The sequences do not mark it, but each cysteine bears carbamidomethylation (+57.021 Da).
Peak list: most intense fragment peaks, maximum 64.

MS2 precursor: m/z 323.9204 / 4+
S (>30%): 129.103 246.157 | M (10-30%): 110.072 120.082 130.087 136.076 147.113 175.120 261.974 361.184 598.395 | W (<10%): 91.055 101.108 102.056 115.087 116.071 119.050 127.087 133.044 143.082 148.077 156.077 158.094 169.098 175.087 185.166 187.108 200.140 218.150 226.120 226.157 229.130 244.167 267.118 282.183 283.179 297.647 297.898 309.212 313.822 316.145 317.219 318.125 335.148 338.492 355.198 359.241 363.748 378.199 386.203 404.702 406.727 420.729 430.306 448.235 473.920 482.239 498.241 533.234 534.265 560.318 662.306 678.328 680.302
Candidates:
1) AAKDVKFGN(deam)DAR (0.98)
PTMs: deamidation on N9; Intensity explained: 32%; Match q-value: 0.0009; Neutral mass: 1291.652 Da
Fragment annotation:
imm K 101.108
a2 115.087
imm F 120.082
b3-H2O++ 127.087
b2 143.082
y1-NH3 158.094
y1 175.120
y2-NH3 229.130
y2 246.157
y5++ 267.118
y3 361.184
b4 386.203
y7++ 404.702
y5 533.234
y6 680.302

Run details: The protein sample was treated with trypsin for digestion. Instrument: Q Exactive, HCD.